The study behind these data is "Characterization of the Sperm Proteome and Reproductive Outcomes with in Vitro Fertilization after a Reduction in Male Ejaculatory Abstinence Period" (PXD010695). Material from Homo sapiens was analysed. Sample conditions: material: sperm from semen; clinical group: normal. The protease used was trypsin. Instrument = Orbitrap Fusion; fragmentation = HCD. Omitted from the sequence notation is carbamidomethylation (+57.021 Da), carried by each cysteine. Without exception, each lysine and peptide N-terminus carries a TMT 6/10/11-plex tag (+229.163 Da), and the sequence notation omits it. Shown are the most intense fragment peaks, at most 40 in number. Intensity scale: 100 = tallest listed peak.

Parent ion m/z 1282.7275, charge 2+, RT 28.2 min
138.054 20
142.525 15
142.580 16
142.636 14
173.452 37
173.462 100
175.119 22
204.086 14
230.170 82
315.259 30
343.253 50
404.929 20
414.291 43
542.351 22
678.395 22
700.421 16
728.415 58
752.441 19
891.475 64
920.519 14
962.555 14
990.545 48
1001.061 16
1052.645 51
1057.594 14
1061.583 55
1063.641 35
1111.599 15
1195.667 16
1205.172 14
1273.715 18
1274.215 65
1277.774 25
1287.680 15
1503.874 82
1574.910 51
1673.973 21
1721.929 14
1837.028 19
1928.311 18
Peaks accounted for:
175.119  y1 +R
678.395  y5
920.519  y7 +IE
1277.774  y8 +K
1503.874  y10 +PE
752.441  y10^2
1574.910  y11 +A
1673.973  y12 +V
1837.028  y13 +Y
1111.599  y17^2
343.253  b1 +L
414.291  b2 +A
542.351  b3 +Q
728.415  b5 +GE
891.475  b6 +Y
990.545  b7 +V
1061.583  b8 +A
1287.680  b10 +PE
1001.061  b14^2
1057.594  b15^2 +I
1195.667  b17^2 +YI
315.259  a1
700.421  a5
962.555  a7
1273.715  precursor-18^2
1274.215  precursor-17^2
230.170  whole tag
Likeliest peptide: LAQGEYVAPEKIENIYIR, very high, 99%
Mods: only the fixed ones; Chemical formula: C112[13C]8H192N26[15N]2O33; Theoretical neutral mass: 2563.4416 Da; Mass error: -0.4 ppm; Bonds covered: 13 of 17; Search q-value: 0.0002; Organism: Homo sapiens; Neutral mass: 2563.440 Da